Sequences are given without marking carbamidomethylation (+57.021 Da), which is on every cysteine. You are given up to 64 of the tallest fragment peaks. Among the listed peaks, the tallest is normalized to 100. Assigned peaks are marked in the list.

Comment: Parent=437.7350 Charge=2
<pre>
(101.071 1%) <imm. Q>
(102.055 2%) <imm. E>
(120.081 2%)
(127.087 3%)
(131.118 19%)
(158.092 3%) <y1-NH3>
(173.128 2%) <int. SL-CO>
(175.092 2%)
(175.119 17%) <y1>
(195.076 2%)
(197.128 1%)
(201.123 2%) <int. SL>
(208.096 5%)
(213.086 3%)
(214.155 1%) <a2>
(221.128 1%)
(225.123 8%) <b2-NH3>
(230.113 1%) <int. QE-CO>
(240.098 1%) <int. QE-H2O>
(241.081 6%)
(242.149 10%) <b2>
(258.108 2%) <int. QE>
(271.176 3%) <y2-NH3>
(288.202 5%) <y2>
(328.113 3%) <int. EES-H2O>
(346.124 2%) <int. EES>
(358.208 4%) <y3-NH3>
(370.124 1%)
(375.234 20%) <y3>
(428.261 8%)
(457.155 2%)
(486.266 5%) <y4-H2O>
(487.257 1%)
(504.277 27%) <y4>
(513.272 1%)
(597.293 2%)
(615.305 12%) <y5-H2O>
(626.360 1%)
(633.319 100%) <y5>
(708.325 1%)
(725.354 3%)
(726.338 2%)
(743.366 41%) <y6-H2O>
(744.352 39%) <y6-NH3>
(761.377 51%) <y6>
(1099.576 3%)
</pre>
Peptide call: IQEESLR [80%]; or LQEESLR [20%]
Mass alone cannot separate the I and L versions.
Precursor neutral mass: 873.455 Da

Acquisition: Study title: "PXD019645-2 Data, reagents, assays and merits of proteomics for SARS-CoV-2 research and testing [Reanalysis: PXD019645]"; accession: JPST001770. Peptides were produced with trypsin as the protease. The mass spectrometer used for acquisition was Orbitrap Fusion Lumos.